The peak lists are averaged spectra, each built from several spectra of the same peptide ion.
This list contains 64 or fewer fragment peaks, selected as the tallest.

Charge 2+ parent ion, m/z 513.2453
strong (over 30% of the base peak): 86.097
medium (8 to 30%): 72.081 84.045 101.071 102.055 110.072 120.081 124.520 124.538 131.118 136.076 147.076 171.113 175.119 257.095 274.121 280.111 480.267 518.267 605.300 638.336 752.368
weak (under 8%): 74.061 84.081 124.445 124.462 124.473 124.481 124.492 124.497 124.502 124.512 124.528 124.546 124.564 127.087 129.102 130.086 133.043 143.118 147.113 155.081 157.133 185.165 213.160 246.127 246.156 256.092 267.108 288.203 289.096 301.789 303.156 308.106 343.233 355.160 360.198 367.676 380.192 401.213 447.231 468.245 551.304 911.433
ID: IC[+57.0215]FSASGGAR
Confidence: 99%
Calculated mass: 1024.4760 Da; Bonds covered: 7 of 9; Protein match: Acetyl-coenzyme A carboxylase carboxyl transferase subunit beta (accD, P0A9Q5); Residues: 157-166; Residues whose order the peaks leave open: I1-C2
Peak assignments:
m/z 175.119: y1+ +R
m/z 246.156: y2+ +A
m/z 360.198: y4+ +GG
m/z 447.231: y5+ +S
m/z 518.267: y6+ +A
m/z 605.300: y7+ +S
m/z 303.156: y7++
m/z 752.368: y8+ +F
m/z 274.121: b2+ +IC[+57.0215]
m/z 246.127: a2+
m/z 280.111: internal C[+57.0215]F-CO
m/z 308.106: internal C[+57.0215]F
m/z 86.097: immonium L/I
m/z 120.081: immonium F
m/z 133.043: immonium C(cam)

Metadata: Species: Escherichia coli. The data were collected using HCD fragmentation.